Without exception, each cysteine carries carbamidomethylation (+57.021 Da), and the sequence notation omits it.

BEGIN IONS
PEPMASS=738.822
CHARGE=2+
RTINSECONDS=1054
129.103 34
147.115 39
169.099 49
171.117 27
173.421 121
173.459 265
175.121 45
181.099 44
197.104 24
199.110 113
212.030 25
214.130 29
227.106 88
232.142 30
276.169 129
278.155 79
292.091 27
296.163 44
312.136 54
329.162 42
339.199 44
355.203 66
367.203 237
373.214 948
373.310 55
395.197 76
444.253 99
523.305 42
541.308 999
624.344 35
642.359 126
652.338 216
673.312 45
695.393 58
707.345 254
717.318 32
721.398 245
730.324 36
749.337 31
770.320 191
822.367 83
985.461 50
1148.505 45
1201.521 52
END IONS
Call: GRDYYN(+0.98)STNETR
Match probability: 99%
Lower-ranked matches: none found
Mods: deamidation on N6
Share of listed intensity explained: 17%
Backbone bonds with an ion: 6 of 11
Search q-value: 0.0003
Species: Fusobacterium nucleatum
Stretches of unproven order: G1-R2, S7-E10
Assigned peaks: y1 175.121 | b2-NH3 197.104 | b2 214.130 | y2 276.169 | b3-NH3 312.136 | b3 329.162 | y6 707.345 | precursor-NH3(2+) 730.324 | b6 770.320 | y7 822.367 | y9 1148.505

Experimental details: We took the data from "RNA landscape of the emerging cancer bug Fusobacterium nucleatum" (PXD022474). Taxon: Fusobacterium nucleatum subsp. nucleatum ATCC 23726. Conditions of this sample: strain: ATCC 23726. enzyme=trypsin. The spectra come from Orbitrap Fusion, and fragmentation was by HCD.